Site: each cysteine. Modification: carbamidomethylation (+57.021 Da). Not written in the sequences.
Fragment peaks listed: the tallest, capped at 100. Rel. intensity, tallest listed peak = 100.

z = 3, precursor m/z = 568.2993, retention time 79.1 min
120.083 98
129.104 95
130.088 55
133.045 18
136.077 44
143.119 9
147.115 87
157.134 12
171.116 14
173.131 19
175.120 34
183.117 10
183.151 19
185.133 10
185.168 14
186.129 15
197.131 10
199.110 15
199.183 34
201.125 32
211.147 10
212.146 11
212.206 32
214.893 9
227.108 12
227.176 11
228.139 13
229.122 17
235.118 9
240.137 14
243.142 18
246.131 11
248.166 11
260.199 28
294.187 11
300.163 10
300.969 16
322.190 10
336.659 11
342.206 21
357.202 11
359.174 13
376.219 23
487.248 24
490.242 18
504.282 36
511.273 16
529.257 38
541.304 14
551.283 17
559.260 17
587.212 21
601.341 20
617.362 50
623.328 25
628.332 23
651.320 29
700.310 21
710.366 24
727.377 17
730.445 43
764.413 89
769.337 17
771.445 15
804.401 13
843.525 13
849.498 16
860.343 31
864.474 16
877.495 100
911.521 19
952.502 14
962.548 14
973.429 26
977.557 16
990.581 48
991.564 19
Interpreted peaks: y1-H2O = 129.104 | y1 = 147.115 | y1-NH3 = 130.088 | y6 = 617.362 | imm Y = 136.077 | y7 = 730.445 | y5 = 504.282 | b7 = 860.343 | b8 = 973.429 | y5-NH3 = 487.248 | y4 = 376.219 | b6 = 700.310 | b5 = 587.212 | y8 = 843.525
Top candidate: DNHGYICLLIQGATK
Estimated confidence: almost certain
Other possibilities: none
Elemental formula: C74H119N21O23S; Monoisotopic mass: 1701.8508 Da; Precursor mass error: +14.8 ppm; Intensity explained: 30%; Bond coverage: 8 of 14; Measured neutral mass: 1701.876 Da; Peptide ends: one end was not made by the enzyme; Order not shown by the fragments: D1-Y5, G12-T14

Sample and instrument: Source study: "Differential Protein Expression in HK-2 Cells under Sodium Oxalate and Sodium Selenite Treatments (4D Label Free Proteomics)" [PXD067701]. Species: Homo sapiens. The proteins underwent trypsin digestion. The measurements used Q Exactive as the mass spectrometer and HCD for fragmentation.